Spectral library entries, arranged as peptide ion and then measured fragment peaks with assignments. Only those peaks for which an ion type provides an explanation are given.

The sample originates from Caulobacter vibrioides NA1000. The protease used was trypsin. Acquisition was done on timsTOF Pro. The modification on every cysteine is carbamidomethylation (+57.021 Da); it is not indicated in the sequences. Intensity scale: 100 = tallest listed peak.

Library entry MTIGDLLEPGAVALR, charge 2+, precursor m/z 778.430
286.137 [5%] = IGD internal
458.317 [4%] = y4
518.230 [11%] = b5
586.361 [7%] = y6
613.301 [20%] = b6-H2O
631.317 [9%] = b6
683.417 [100%] = y7
716.401 [4%] = a7
726.382 [19%] = b7-H2O
744.400 [8%] = b7
812.461 [51%] = y8
845.449 [6%] = a8
855.426 [12%] = b8-H2O
873.439 [8%] = b8
925.544 [68%] = y9
1038.643 [11%] = y10
1323.763 [10%] = y13
1555.853 [43%] = prec
Chance of being right: 99%